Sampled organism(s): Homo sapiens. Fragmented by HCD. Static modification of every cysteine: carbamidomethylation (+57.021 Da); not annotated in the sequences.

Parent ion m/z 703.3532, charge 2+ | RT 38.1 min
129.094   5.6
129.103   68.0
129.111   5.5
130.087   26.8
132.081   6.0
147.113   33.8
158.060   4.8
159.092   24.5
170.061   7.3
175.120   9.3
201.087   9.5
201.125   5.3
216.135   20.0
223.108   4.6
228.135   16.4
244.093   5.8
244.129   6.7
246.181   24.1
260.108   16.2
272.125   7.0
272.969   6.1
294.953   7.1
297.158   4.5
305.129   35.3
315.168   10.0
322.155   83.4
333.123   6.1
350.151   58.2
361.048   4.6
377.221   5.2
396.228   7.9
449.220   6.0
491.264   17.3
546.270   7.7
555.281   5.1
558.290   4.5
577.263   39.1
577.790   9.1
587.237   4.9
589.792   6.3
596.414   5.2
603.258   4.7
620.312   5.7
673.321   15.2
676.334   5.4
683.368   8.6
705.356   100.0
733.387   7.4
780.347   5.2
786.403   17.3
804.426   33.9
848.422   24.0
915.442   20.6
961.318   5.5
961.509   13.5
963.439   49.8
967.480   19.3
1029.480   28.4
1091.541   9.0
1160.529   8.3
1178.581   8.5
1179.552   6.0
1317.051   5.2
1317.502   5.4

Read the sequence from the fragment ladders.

For precursor m/z 703.3532 and charge 2+: neutral mass 1404.692 Da.

Start at 19.018 (water plus a proton) and follow the y series from the C-terminus:
y1 147.113: +128.095 = K
y2 246.181: +99.068 = V
y3 377.221: +131.040 = M
y4 491.264: +114.043 = N
y5 620.312: +129.048 = E
y6 733.387: +113.075 = L/I
y7 848.422: +115.035 = D
y8 963.439: +115.017 = D
y9 1091.541: +128.102 = K
y10 1178.581: +87.040 = S
Going from the last y ion to the whole peptide (MH+): 227.12 = possibly L/I + N, or Q + V (order not shown)

The b series is read from the N-terminus and starts from a proton (1.007):
b? 228.135: +227.128 = possibly A + R, or L/I + N, or Q + V (order not shown)
b? 315.168: +87.033 = S
b? 558.290: +243.122 = possibly D + K, or R + S (order not shown)
b? 673.321: +115.031 = D
b? 786.403: +113.082 = L/I
b? 915.442: +129.039 = E
b? 1029.480: +114.038 = N
b? 1160.529: +131.049 = M
Last b ion to MH+ minus water: 227.16 = possibly K + V (order not shown)

These steps get as far as {227.128}SKDDLENMVK, leaving the gaps open. Mass does not tell L from I, so L stands for either.

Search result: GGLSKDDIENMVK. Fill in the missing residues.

227.128 = GGL (calculated 227.127)
The peptide's calculated mass is 1404.692 Da.

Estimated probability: 0.99
Fragment ions:
- y1-H2O, 129.103
- y8, 963.439
- y1, 147.113
- b10, 1029.480
- y1-NH3, 130.087
- y2, 246.181
- y7, 848.422
- b9, 915.442
- b8, 786.403
- y4, 491.264
- b3, 228.135
- b7, 673.321
- b4, 315.168
- y9, 1091.541
- y10, 1178.581
- b11, 1160.529
- y9^2, 546.270
- y6, 733.387
- y10^2, 589.792
- b9-H2O^2, 449.220
- y5, 620.312
- y3, 377.221
- b6, 558.290
- b4-H2O, 297.158